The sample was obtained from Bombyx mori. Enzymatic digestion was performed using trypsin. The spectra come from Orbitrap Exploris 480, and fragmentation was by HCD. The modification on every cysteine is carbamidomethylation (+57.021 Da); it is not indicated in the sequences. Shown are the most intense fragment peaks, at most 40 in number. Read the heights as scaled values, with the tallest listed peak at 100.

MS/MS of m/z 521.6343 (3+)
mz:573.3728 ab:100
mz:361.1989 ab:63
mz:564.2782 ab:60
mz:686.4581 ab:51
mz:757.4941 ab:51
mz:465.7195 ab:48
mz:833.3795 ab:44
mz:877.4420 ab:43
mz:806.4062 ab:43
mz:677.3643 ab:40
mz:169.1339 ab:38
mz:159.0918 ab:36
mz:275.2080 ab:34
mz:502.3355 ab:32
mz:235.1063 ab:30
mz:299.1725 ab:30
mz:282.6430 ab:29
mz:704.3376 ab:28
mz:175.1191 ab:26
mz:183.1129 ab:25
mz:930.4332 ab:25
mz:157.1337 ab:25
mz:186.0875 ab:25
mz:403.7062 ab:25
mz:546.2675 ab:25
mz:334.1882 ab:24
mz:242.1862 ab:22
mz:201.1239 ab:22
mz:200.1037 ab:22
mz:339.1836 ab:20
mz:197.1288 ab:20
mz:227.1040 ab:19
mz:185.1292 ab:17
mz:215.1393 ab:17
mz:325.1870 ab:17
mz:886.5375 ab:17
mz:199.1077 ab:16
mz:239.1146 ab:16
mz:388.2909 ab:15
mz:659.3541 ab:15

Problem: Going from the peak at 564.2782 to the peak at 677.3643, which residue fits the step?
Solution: The residue mass of leucine or isoleucine (L/I) is 113.0841, which matches the gap of 113.0861.

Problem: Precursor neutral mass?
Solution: From (m/z − 1.00728) × 3 we get 1561.881 Da.

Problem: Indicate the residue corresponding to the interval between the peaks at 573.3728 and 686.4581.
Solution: Spacing 113.0853 -> leucine or isoleucine (L/I), residue mass 113.0841.

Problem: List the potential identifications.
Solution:
1) PVHTELEALANLKK, probability 99%

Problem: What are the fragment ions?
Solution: internal AL-CO (157.1337), a2 (169.1339), internal AL (185.1292), internal AN (186.0875), b2 (197.1288), internal HT (239.1146), internal LK (242.1862), y2 (275.2080), b5^2+ (282.6430), internal LAN (299.1725), b3 (334.1882), b6^2+ (339.1836), y3 (388.2909), b7^2+ (403.7062), y4 (502.3355), b5-H2O (546.2675), b5 (564.2782), y5 (573.3728), b6-H2O (659.3541), b6 (677.3643), y6 (686.4581), y7 (757.4941), b7 (806.4062), b8 (877.4420), y8 (886.5375)

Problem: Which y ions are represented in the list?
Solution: y2, y3, y4, y5, y6, y7 and y8.

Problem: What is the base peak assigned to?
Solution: m/z 573.3728 is y5: the last 5 residues (ANLKK), charge 1+.